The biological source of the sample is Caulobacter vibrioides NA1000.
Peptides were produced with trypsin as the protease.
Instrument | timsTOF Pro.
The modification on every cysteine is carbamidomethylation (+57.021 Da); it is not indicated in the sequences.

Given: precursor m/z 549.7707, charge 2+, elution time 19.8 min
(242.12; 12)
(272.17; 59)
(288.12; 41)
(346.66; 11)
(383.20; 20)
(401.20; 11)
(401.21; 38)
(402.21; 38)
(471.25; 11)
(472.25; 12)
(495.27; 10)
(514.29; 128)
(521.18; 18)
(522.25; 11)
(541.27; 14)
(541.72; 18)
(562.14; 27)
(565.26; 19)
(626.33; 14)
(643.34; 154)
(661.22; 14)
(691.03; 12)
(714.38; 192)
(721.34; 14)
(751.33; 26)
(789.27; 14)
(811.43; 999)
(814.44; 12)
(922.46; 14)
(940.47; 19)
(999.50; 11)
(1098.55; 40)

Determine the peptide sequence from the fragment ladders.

The precursor ion at m/z 549.7707 carries charge 2+, so its neutral mass is 1097.527 Da.

Here is the y series, read from the C-terminus and starting from water plus a proton (19.018):
y2 272.17: +253.15 = maybe P + R; order not shown
y3 401.21: +129.04 = E
y4 514.29: +113.08 = L/I
y5 643.34: +129.05 = E
y6 714.38: +71.04 = A
y7 811.43: +97.05 = P
y8 940.47: +129.04 = E
Beyond the last y ion, up to the whole peptide (MH+): 158.06 = maybe A + S, or G + T; order not shown

The steps fix {158.06}EPAELE{253.15}, where a mass stands for residues that they leave open. Each L may be isoleucine.

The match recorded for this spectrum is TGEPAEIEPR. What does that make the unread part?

158.06: TG, 158.069 by calculation
253.15: PR, 253.154 by calculation
Total: 1097.535 Da calculated, 1097.527 Da from the precursor.

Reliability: 0.99
Assigned peaks: {"y2": 272.17, "b3": 288.12, "y3-H2O": 383.20, "y3": 401.21, "y4": 514.29, "y5": 643.34, "y6": 714.38, "y7": 811.43, "y8-H2O": 922.46, "y8": 940.47}